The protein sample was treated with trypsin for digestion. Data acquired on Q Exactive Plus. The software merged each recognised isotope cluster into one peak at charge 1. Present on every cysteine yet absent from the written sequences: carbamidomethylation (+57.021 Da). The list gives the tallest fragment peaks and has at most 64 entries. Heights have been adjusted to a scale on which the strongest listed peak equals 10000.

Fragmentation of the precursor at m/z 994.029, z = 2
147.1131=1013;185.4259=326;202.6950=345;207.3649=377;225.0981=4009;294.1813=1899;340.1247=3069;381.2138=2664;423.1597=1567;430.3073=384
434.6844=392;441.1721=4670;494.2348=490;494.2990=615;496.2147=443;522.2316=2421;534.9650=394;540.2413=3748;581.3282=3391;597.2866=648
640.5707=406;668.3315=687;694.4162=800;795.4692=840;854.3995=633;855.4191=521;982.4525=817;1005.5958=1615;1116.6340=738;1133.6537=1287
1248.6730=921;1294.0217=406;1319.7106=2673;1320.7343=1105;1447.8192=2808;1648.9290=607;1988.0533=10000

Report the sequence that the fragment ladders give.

Precursor m/z 994.029 at 2+ works out to 1986.043 Da neutral mass.

y series, C-terminal residue first, counted from water plus a proton (19.018):
y1 147.1131: +128.0953 = K
y2 294.1813: +147.0682 = F
y3 381.2138: +87.0325 = S
y4 494.2990: +113.0852 = L/I
y5 581.3282: +87.0292 = S
y6 694.4162: +113.0880 = L/I
y7 795.4692: +101.0530 = T
y9 1005.5958: +210.1266 = possibly L/I + P
y10 1133.6537: +128.0579 = Q
y11 1248.6730: +115.0193 = D
y12 1319.7106: +71.0376 = A
y13 1447.8192: +128.1086 = K
Gap between the last y ion and the whole peptide (MH+): 539.23 = a stretch of undetermined residues

b-ion series, N-terminus onward, starting at 1.007 (a proton):
b2 225.0981: +224.0908 = possibly H + S
b3 340.1247: +115.0266 = D
b4 441.1721: +101.0474 = T
b5 540.2413: +99.0692 = V
b6 668.3315: +128.0902 = K
b ion 854.3995: +186.0680 = possibly W, or A + D, or E + G
b ion 982.4525: +128.0530 = Q

Combined: {224.0908}DTVKADQ{210.1266}TLSLSFK. These steps give only the mass of each gap. Each L may be isoleucine.

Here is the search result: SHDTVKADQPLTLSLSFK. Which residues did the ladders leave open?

SH weighs 224.091, for the gap of 224.0908.
PL weighs 210.137, for the gap of 210.1266.
Total: 1986.042 Da calculated, 1986.043 Da from the precursor.

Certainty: 99%
Peaks accounted for: 147.1131 is y1; 294.1813 is y2; 381.2138 is y3; 494.2990 is y4; 581.3282 is y5; 694.4162 is y6; 795.4692 is y7; 1005.5958 is y9; 1133.6537 is y10; 1248.6730 is y11; 1319.7106 is y12; 1447.8192 is y13; 225.0981 is b2; 340.1247 is b3; 441.1721 is b4; 540.2413 is b5; 668.3315 is b6; 854.3995 is b8; 982.4525 is b9; 1116.6340 is y10-NH3; 423.1597 is b4-H2O; 522.2316 is b5-H2O